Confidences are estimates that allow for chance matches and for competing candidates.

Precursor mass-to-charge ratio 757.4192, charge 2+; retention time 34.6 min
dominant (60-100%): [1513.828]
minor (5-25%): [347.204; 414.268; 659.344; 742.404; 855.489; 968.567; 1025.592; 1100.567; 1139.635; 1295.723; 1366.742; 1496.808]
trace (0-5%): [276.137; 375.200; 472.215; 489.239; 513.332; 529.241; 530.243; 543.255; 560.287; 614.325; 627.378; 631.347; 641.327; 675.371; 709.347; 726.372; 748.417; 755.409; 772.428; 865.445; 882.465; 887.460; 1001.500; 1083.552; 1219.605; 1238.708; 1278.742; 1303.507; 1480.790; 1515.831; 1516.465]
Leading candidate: FAGVNGLLDNVPVAK (almost certain)
Molecular formula: C69H112N18O20
Calculated mass: 1512.8300 Da
Error: -4.1 ppm
Matched intensity: 86%
Backbone bonds with an ion: 11 of 14
Organism: Periconia digitata
Specificity: one end was not made by the enzyme
Residues the ladder does not order: P12-K15
Identified fragments:
mz,ion
276.137,b3
347.204,a4
375.200,b4
414.268,y4
472.215,b5-NH3
489.239,b5
513.332,y5
529.241,b6-NH3
627.378,y6
631.347,a7
641.327,b7-H2O
659.344,b7
675.371,y14-NH3²⁺
742.404,y7
748.417,parent-H2O²⁺
755.409,b8-NH3
772.428,b8
855.489,y8
887.460,b9
968.567,y9
1001.500,b10
1025.592,y10
1083.552,b11-NH3
1100.567,b11
1139.635,y11
1238.708,y12
1295.723,y13
1366.742,y14
1513.828,parent

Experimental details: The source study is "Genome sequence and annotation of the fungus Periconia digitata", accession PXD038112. Derived from Periconia digitata. Experimental condition: strain: Y3 (CNCM I-4278); material: mycelium. The protein sample was treated with trypsin for digestion. MS/MS acquired on timsTOF Pro.